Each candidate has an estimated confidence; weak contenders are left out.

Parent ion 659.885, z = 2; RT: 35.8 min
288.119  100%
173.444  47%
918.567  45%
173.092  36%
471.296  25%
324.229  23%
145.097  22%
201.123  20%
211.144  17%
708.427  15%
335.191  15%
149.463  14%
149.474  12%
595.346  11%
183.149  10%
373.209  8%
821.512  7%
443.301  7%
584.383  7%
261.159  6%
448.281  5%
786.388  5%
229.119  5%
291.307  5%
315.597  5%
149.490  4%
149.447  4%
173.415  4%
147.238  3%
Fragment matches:
y3: 335.191
y4: 448.281
y5: 595.346
y6: 708.427
y7: 821.512
y8: 918.567
b2: 173.092
b3: 288.119
a2: 145.097
int IP-28: 183.149
int DI-28: 201.123
int IP: 211.144
int DI: 229.119
int IF: 261.159
int IPI: 324.229
int PIIF: 471.296
int PIIFI: 584.383
Proposed sequence: TADIPIIFITSK [confident]
PTMs: none
Chemical formula: C62H103N13O18
Share of listed intensity explained: 76%
Bonds covered: 8 of 11
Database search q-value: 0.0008
From protein: Stage 0 sporulation protein A homolog (CD630_05370, Q188Y2)
Residues: 78-89
Neutral mass: 1317.755 Da
Residues whose order the peaks leave open: T1-A2, T10-K12

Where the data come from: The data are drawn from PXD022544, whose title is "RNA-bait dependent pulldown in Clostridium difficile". Organism(s): Clostridioides difficile 630. The sample: strain: 630; material: cell lysate; extract: RNA-bait pull-down eluate (streptavidin beads). Proteolytic enzyme: trypsin. Note that the data were acquired on Orbitrap Fusion with HCD fragmentation.